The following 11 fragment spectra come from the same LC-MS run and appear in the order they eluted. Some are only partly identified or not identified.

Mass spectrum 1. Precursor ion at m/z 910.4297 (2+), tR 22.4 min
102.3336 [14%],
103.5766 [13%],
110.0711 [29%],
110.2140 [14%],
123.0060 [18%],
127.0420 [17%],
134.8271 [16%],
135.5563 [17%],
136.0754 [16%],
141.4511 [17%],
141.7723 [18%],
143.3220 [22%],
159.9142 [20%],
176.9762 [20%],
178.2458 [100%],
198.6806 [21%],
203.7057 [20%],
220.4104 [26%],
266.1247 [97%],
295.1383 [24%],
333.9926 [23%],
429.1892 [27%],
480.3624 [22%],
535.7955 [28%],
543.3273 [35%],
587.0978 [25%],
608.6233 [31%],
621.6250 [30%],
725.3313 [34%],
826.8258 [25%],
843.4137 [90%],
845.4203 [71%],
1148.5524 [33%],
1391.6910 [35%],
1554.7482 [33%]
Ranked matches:
1) AGHYDKAEEFEPE[Methyl]KR	35%
2) other	65%
Matched peaks: y4 (543.3273) | y9 (1148.5524) | y11 (1391.6910) | y12 (1554.7482) | b3 (266.1247) | b4 (429.1892) | b7-H2O (725.3313) | Imm-H (110.0711) | Imm-Y (136.0754)

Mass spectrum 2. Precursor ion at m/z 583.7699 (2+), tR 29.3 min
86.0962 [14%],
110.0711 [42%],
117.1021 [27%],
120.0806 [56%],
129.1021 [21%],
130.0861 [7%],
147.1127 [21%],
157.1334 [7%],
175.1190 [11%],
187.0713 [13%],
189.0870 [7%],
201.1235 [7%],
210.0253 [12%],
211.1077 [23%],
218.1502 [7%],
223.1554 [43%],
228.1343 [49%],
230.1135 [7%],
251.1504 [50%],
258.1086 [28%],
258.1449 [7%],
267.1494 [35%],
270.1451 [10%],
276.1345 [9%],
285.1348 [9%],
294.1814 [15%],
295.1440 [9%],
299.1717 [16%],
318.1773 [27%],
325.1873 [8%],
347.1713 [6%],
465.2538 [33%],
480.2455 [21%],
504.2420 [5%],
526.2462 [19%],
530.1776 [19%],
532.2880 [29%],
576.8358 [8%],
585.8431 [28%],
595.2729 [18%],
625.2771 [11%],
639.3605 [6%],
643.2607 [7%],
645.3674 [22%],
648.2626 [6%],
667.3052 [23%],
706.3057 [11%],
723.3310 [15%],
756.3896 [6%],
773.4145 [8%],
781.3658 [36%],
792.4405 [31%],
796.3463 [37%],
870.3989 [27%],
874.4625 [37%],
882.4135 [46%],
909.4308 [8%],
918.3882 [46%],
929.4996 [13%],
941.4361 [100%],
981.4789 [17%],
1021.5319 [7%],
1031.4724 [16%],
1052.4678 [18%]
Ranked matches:
1) ADAIEYADE[Methyl]R	40%
2) other	60%
Matched peaks: y1 (175.1190) | y2 (318.1773) | y4 (504.2420) | y5 (667.3052) | y6 (796.3463) | y7 (909.4308) | b2 (187.0713) | b3 (258.1086) | a3 (230.1135) | Imm-L/I (86.0962)

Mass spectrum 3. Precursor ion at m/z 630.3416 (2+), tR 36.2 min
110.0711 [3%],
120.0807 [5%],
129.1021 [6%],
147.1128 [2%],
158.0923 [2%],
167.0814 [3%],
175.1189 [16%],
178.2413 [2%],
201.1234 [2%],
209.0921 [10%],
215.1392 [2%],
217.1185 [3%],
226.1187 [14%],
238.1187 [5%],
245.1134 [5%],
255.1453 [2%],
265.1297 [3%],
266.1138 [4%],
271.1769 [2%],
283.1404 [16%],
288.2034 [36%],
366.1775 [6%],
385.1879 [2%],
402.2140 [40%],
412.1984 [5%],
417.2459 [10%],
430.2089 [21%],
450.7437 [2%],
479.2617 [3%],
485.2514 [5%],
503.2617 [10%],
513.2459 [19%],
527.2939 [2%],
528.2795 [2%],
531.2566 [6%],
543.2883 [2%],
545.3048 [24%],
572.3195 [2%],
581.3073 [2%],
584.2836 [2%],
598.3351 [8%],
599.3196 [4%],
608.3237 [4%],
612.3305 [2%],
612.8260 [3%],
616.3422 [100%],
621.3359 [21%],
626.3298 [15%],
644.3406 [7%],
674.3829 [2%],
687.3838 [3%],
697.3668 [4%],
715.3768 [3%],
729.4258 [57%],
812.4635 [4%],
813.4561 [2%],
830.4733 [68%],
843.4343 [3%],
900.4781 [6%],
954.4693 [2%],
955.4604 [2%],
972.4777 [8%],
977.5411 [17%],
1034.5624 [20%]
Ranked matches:
1) KD[Dehydrated]GFTLAQEIR	85%
2) other	15%
Matched peaks: y1 (175.1189) | y2 (288.2034) | y3 (417.2459) | y4 (545.3048) | y5 (616.3422) | y6 (729.4258) | y7 (830.4733) | y8 (977.5411) | y9 (1034.5624) | b2 (226.1187) | b3 (283.1404) | b4 (430.2089) | b5 (531.2566) | b6 (644.3406) | b7 (715.3768) | b8 (843.4343) | b9 (972.4777) | b10²⁺ (543.2883) | y1-NH3 (158.0923) | y2-NH3 (271.1769) | y4-H2O (527.2939) | y4-NH3 (528.2795) | y5-H2O (598.3351) | y5-NH3 (599.3196) | y7-H2O (812.4635) | b2-NH3 (209.0921) | b3-H2O (265.1297) | b3-NH3 (266.1138) | b4-H2O (412.1984) | b5-H2O (513.2459) | b6-H2O (626.3298) | b7-H2O (697.3668) | b9-H2O (954.4693) | b9-NH3 (955.4604) | a3 (255.1453) | a4 (402.2140) | a5 (503.2617) | a7 (687.3838) | precursor-H2O²⁺ (621.3359) | internal TL (215.1392) | Imm-F (120.0807)

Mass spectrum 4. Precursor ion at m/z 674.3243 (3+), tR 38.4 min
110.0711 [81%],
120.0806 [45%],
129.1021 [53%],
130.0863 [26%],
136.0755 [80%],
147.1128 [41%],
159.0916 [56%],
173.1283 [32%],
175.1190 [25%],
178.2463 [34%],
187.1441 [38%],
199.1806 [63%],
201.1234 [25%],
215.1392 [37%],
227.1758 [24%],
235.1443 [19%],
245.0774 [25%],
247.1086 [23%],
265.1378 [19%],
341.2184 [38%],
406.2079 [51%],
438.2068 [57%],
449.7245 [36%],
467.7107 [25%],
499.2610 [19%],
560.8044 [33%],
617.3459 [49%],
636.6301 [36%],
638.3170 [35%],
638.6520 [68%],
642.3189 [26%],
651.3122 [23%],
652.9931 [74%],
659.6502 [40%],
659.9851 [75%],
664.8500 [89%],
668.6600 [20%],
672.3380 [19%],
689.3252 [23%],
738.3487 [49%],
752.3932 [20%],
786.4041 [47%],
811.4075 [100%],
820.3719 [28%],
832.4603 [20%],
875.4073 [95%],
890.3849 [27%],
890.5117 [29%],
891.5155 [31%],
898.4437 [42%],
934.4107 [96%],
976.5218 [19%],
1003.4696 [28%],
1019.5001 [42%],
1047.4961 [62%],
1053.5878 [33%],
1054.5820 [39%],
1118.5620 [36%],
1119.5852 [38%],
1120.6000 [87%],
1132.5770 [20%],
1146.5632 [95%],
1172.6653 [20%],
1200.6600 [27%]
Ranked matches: no peptide assigned

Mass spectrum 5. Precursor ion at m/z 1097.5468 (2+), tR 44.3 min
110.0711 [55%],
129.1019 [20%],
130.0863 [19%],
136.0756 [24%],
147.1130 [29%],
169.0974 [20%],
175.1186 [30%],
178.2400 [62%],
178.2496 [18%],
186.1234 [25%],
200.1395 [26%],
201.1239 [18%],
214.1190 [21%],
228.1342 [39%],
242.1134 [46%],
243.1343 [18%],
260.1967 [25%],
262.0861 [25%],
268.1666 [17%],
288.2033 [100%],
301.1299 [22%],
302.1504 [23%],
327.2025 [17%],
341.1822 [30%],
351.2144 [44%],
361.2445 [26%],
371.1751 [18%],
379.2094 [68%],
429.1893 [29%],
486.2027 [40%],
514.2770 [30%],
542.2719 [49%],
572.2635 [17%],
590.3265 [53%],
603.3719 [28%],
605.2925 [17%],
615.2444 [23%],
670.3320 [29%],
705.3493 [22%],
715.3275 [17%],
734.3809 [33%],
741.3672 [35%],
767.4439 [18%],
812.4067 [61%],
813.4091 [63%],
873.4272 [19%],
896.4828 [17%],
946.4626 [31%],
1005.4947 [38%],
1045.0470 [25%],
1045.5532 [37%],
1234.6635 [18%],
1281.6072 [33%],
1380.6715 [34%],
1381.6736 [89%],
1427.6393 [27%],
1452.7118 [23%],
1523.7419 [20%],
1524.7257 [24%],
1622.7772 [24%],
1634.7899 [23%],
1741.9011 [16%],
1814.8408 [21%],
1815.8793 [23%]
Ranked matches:
1) GAIHYQAAPC[Carbamidomethyl]IDEYLETLK with an M+2 precursor	99%
Matched peaks: y1 (147.1130) | y2 (260.1967) | y3 (361.2445) | y5 (603.3719) | y11 (1380.6715) | b4 (379.2094) | b5 (542.2719) | b6 (670.3320) | b7 (741.3672) | b8 (812.4067) | y1-H2O (129.1019) | y1-NH3 (130.0863) | a4 (351.2144) | a5 (514.2770) | internal PC[Carbamidomethyl]I (371.1751) | internal HYQ (429.1893) | internal PC[Carbamidomethyl]ID (486.2027) | internal PC[Carbamidomethyl]IDE (615.2444) | Imm-H (110.0711) | Imm-Y (136.0756) | b8 iso1 (813.4091) | y11 iso1 (1381.6736)

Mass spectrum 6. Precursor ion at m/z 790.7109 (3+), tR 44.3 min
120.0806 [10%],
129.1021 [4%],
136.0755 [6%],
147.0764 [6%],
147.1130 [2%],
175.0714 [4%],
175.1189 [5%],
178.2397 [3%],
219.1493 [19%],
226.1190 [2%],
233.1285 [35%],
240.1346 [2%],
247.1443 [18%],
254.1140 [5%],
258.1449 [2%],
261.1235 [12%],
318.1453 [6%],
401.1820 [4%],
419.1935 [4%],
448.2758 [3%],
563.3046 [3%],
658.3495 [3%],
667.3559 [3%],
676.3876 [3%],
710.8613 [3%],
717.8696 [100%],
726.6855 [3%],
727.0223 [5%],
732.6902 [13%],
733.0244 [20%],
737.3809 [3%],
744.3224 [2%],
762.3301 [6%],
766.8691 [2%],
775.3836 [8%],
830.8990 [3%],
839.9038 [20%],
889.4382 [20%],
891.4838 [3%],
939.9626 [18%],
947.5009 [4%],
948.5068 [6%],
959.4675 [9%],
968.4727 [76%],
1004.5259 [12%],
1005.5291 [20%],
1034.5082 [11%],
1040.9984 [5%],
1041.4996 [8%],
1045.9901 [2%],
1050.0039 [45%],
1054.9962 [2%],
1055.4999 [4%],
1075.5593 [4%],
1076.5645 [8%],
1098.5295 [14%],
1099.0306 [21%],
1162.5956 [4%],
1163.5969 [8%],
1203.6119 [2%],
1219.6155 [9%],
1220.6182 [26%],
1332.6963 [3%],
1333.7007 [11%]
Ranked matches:
1) SSPYGTVEDPFRPAELC[Propionamide]FGAR	70%
2) other	30%
Matched peaks: y1 (175.1189) | y6 (737.3809) | y9 (1034.5082) | y12²⁺ (717.8696) | y13²⁺ (775.3836) | y14²⁺ (839.9038) | y15²⁺ (889.4382) | y16²⁺ (939.9626) | y17²⁺ (968.4727) | y18²⁺ (1050.0039) | y19²⁺ (1098.5295) | y19³⁺ (732.6902) | b2 (175.0714) | y13-NH3²⁺ (766.8691) | y14-H2O²⁺ (830.8990) | y17-H2O²⁺ (959.4675) | y18-H2O²⁺ (1040.9984) | y18-NH3²⁺ (1041.4996) | b3-H2O (254.1140) | a2 (147.0764) | internal PY-CO (233.1285) | internal GTV-H2O (240.1346) | internal GTV (258.1449) | internal PY (261.1235) | internal PYG (318.1453) | internal PYGT (419.1935) | Imm-F (120.0806) | Imm-Y (136.0755) | y19³⁺ iso1 (733.0244) | y19²⁺ iso1 (1099.0306)

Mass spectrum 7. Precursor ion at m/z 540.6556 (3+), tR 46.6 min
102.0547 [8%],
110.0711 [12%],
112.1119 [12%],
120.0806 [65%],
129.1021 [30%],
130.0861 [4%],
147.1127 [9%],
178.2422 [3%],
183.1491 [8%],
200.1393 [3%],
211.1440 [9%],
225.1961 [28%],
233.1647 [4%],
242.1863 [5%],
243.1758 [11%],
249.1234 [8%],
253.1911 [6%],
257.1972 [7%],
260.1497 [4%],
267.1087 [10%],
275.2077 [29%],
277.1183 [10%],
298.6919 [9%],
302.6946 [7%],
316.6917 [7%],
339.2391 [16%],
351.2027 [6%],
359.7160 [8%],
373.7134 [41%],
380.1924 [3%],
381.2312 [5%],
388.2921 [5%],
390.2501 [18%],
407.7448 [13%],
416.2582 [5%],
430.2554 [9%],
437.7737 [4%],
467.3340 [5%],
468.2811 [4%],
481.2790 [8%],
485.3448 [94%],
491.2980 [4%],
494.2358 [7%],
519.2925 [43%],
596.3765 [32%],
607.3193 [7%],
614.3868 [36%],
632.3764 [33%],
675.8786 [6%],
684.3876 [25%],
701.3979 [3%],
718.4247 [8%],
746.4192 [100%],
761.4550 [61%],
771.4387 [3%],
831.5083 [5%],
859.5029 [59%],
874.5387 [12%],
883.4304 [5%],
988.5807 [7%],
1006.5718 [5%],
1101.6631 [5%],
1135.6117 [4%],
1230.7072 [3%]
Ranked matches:
1) [Delta:H(2)C(2)]-LLHELNLFEPIKK	90%
Matched peaks: y1 (147.1127) | y2 (275.2077) | y3 (388.2921) | y4 (485.3448) | y4²⁺ (243.1758) | y5 (614.3868) | y6 (761.4550) | y6²⁺ (381.2312) | y7 (874.5387) | y7²⁺ (437.7737) | y8 (988.5807) | y9 (1101.6631) | y10 (1230.7072) | y11²⁺ (684.3876) | b2 (253.1911) | b3 (390.2501) | b4 (519.2925) | b4²⁺ (260.1497) | b5 (632.3764) | b5²⁺ (316.6917) | b6 (746.4192) | b6²⁺ (373.7134) | b7 (859.5029) | b7²⁺ (430.2554) | b8 (1006.5718) | b9 (1135.6117) | y1-H2O (129.1021) | y1-NH3 (130.0861) | y2-H2O (257.1972) | y4-H2O (467.3340) | y5-H2O (596.3765) | y5-H2O²⁺ (298.6919) | y11-NH3²⁺ (675.8786) | a1 (112.1119) | a2 (225.1961) | a4 (491.2980) | a6 (718.4247) | a7 (831.5083) | internal PI-CO (183.1491) | internal PI (211.1440) | internal IK (242.1863) | internal FE-CO (249.1234) | internal HE (267.1087) | internal FE (277.1183) | internal PIK (339.2391) | internal LHE (380.1924) | internal EPIK (468.2811) | internal HELN (494.2358) | Imm-E (102.0547) | Imm-H (110.0711) | Imm-F (120.0806)

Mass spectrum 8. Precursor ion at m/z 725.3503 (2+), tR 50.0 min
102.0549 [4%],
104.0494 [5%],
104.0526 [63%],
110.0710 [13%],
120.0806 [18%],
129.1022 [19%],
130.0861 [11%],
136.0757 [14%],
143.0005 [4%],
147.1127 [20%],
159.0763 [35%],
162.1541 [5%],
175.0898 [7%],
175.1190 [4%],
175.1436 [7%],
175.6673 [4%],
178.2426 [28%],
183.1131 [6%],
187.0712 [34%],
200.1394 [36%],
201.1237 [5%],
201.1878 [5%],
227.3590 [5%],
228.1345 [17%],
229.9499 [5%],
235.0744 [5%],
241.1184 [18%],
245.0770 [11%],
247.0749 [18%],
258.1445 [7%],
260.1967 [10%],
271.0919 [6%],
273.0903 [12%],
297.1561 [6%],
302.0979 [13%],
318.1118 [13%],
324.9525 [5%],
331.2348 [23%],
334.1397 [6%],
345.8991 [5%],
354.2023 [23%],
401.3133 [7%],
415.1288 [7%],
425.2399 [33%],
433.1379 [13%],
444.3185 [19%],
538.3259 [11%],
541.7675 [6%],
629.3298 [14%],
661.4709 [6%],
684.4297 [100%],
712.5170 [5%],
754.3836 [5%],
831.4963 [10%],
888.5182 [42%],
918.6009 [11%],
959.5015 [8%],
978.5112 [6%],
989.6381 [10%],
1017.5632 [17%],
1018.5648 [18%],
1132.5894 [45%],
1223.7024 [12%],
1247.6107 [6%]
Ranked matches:
1) DAMDEGFPE[Methyl]LAIK	90%
Matched peaks: y1 (147.1127) | y2 (260.1967) | y3 (331.2348) | y4 (444.3185) | y6 (684.4297) | y7 (831.4963) | y8 (888.5182) | y9 (1017.5632) | y10 (1132.5894) | b2 (187.0712) | b3 (318.1118) | b4 (433.1379) | y1-H2O (129.1022) | y1-NH3 (130.0861) | b4-H2O (415.1288) | a2 (159.0763) | internal PE[Methyl] (241.1184) | internal DE (245.0770) | internal MD (247.0749) | internal DEG (302.0979) | internal EGF (334.1397) | internal PE[Methyl]L (354.2023) | internal PE[Methyl]LA (425.2399) | internal PE[Methyl]LAI (538.3259) | Imm-E (102.0549) | Imm-M (104.0526) | Imm-F (120.0806) | y9 iso1 (1018.5648)

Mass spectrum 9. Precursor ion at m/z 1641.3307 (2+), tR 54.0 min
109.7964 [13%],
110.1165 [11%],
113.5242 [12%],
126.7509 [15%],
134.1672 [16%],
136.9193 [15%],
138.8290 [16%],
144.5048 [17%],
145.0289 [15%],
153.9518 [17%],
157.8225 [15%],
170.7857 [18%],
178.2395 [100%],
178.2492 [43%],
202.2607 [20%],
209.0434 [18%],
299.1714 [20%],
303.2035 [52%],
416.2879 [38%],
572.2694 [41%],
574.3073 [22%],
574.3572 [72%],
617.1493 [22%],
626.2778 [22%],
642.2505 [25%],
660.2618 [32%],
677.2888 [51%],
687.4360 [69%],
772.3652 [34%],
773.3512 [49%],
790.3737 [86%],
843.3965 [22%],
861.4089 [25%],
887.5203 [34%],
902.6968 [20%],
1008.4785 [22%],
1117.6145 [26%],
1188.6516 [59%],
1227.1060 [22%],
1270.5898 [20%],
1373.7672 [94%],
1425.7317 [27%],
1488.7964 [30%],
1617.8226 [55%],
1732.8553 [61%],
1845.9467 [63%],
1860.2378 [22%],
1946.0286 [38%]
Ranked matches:
1) FASEGANIAFTDLVIDEN[Deamidated]GKATEAEISALGVK	98%
Matched peaks: y3 (303.2035) | y4 (416.2879) | y6 (574.3572) | y7 (687.4360) | y9 (887.5203) | y11 (1117.6145) | y12 (1188.6516) | y14 (1373.7672) | y15 (1488.7964) | y16 (1617.8226) | y17 (1732.8553) | y18 (1845.9467) | b7 (677.2888) | b8 (790.3737) | b9 (861.4089) | b10 (1008.4785) | b7-NH3 (660.2618) | b8-H2O (772.3652) | b8-NH3 (773.3512) | b9-H2O (843.3965) | internal ANI (299.1714)

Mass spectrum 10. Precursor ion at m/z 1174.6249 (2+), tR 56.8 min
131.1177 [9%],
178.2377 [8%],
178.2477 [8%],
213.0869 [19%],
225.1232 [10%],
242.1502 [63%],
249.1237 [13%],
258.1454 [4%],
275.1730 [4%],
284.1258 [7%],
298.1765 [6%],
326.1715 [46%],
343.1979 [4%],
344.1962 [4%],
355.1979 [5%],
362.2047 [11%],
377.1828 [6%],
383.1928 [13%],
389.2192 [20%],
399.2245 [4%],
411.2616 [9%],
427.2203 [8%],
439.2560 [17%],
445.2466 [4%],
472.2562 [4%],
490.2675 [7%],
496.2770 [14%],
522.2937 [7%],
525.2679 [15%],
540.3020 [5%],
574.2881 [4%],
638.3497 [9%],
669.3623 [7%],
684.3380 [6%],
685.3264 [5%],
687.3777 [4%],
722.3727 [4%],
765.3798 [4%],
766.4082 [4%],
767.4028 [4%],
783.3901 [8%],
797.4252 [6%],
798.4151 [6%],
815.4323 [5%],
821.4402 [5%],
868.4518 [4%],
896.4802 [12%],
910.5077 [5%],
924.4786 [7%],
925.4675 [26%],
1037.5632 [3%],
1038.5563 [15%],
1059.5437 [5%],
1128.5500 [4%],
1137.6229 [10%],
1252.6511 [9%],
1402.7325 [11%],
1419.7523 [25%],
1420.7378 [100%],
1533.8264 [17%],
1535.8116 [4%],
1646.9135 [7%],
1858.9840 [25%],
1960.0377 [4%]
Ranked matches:
1) IQFTPDLLPADVIGTQ[Deamidated]IYSQK	95%
Matched peaks: y2 (275.1730) | y3 (362.2047) | y4 (525.2679) | y5 (638.3497) | y6 (767.4028) | y7 (868.4518) | y8 (925.4675) | y9 (1038.5563) | y10 (1137.6229) | y11 (1252.6511) | y13 (1420.7378) | y14 (1533.8264) | y15 (1646.9135) | y17 (1858.9840) | y18 (1960.0377) | b2 (242.1502) | b3 (389.2192) | b4 (490.2675) | b7 (815.4323) | y2-NH3 (258.1454) | y3-H2O (344.1962) | y13-H2O (1402.7325) | b2-NH3 (225.1232) | b4-H2O (472.2562) | b6-H2O (684.3380) | b6-NH3 (685.3264) | b7-H2O (797.4252) | b7-NH3 (798.4151) | b8-H2O (910.5077) | internal PD (213.0869) | internal FT (249.1237) | internal PAD (284.1258) | internal PDL (326.1715) | internal QFT (377.1828) | internal PADV (383.1928) | internal ADVI (399.2245) | internal TPDL (427.2203) | internal PDLL (439.2560) | internal PADVI (496.2770)

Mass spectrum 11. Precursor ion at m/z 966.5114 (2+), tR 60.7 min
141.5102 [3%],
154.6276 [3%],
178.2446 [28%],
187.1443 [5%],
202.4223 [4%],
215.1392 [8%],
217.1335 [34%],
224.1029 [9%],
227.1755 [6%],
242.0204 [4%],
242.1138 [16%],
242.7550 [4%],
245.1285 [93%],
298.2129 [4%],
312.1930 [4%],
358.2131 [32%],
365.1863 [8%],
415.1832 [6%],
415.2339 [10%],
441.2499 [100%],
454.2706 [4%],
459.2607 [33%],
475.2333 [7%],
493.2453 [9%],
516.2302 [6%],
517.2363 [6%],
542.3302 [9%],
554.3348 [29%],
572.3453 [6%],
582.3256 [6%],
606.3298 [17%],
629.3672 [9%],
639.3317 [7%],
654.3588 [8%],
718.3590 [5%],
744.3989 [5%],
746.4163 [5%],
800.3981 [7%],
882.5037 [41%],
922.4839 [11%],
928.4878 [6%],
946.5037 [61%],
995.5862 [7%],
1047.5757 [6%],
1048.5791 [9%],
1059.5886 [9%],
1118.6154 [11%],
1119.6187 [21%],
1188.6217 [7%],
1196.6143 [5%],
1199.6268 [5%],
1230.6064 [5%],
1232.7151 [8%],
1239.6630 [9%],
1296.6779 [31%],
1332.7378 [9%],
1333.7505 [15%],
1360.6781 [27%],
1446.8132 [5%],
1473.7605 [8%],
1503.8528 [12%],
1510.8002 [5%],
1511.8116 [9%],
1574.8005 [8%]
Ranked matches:
1) [Delta:H(2)C(2)]-FAITIGDELPSGVLQM[Oxidation]AK	90%
Matched peaks: y3 (365.1863) | y4 (493.2453) | y5 (606.3298) | y9 (946.5037) | y10 (1059.5886) | y11 (1188.6217) | y13 (1360.6781) | y14 (1473.7605) | y15 (1574.8005) | b2 (245.1285) | b3 (358.2131) | b4 (459.2607) | b5 (572.3453) | b6 (629.3672) | b7 (744.3989) | y4-H2O (475.2333) | y5-CH4SO (542.3302) | y9-CH4SO (882.5037) | y9-H2O (928.4878) | y10-CH4SO (995.5862) | y12-CH4SO (1239.6630) | y13-CH4SO (1296.6779) | b4-H2O (441.2499) | b5-H2O (554.3348) | a2 (217.1335) | internal IT-CO (187.1443) | internal IT (215.1392) | internal PSG-H2O (224.1029) | internal PSG (242.1138) | internal IGDE (415.1832) | internal PSGVLQ (582.3256)

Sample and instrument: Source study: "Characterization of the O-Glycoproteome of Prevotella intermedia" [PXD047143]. The biological source of the sample is Prevotella intermedia ATCC 25611 = DSM 20706. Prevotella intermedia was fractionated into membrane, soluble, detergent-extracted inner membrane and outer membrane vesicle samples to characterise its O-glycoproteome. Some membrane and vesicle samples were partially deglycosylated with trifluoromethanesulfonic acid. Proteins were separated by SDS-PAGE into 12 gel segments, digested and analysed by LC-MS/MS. Experimental condition: strain: ATCC 25611. Protease for the digest: trypsin. Acquisition details: instrument Orbitrap Fusion Lumos, fragmentation HCD.